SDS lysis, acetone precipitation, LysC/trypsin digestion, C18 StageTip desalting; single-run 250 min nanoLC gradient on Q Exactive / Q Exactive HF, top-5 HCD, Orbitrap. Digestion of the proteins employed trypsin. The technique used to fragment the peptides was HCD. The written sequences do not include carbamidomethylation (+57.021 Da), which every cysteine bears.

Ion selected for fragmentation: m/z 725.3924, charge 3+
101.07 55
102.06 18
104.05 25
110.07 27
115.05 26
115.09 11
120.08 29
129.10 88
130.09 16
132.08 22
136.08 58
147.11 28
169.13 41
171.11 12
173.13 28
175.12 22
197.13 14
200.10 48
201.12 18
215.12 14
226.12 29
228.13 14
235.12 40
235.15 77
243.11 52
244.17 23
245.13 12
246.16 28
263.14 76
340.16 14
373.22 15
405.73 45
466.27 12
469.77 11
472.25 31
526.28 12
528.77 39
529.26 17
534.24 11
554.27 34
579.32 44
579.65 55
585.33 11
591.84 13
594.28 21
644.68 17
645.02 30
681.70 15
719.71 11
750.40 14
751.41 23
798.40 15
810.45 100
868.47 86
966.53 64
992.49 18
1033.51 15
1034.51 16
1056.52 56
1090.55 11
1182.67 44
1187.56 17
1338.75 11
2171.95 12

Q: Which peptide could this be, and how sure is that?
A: [+43.0058]-AQPVPHYGVPFKPQIPEAR - secure, 99%

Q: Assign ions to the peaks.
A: 175.12 (y1 +R), 246.16 (y2 +A), 472.25 (y4 +PE), 810.45 (y7 +PQI), 405.73 (y7++), 469.77 (y8++ +K), 1182.67 (y10 +PF), 591.84 (y10++), 1338.75 (y12 +GV), 751.41 (y13++ +Y), 868.47 (y15++ +PH), 966.53 (y17++ +PV), 115.05 (b1 +[+43.0058]-A), 243.11 (b2 +Q), 340.16 (b3 +P), 992.49 (b9), 215.12 (a2), 373.22 (internal PFK), 554.27 (internal PHYGV), 101.07 (imm Q), 102.06 (imm E), 110.07 (imm H), 120.08 (imm F), 136.08 (imm Y)

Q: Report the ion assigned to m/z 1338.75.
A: m/z 1338.75 is labelled y12, which refers to the last 12 residues (GVPFKPQIPEAR), charge 1+.

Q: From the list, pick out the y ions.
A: y1, y2, y4, y7, y8, y10, y12, y13, y15 and y17.

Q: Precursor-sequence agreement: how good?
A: Since the calculated m/z is 725.3884, the error works out to +5.6 ppm.

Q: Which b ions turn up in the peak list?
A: b1, b2, b3 and b9.